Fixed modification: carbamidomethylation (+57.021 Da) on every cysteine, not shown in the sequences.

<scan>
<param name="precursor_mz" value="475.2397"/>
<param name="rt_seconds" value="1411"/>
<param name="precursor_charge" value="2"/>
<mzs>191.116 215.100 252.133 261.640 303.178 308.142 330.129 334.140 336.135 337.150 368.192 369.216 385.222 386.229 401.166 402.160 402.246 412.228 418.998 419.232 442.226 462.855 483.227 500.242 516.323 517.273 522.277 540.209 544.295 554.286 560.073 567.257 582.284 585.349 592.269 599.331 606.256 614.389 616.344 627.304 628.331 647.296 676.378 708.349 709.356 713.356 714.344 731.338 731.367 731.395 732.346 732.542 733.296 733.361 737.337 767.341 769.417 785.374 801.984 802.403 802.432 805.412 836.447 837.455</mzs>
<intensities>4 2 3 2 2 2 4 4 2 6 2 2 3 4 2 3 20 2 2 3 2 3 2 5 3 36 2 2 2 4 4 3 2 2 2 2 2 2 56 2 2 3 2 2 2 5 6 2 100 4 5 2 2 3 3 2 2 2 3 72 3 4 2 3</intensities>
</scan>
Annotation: 191.116: a2, 303.178: y2, 330.129: int. DVD, 334.140: b3, 385.222: y3-NH3, 401.166: int. ADVD, 402.246: y3, 500.242: y4-NH3, 517.273: y4, 616.344: y5, 713.356: y6-H2O, 714.344: y6-NH3, 731.367: y6, 785.374: y7-NH3, 802.403: y7
Putative IDs:
* FADVDVQR [very high, 99%]
Mods: none
Elemental formula: C41H64N12O14
Monoisotopic mass: 948.4665 Da
Matched intensity: 72%
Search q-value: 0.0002
From protein: Glutamine-dependent NAD(+) synthetase (nadE, A0A0H3CE54)
Protein positions: 275-282
Protein's organism: Caulobacter vibrioides
Measured neutral mass: 948.465 Da
Cleavage: one end was not made by the enzyme
Stretches of unproven order: Q7-R8

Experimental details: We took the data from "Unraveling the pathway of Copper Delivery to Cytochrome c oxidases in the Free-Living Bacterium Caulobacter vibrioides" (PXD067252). Taxonomy: Caulobacter vibrioides NA1000. Sample details: strain: NA1000; material: whole cells. The sample was digested using trypsin. Spectra were acquired on timsTOF Pro.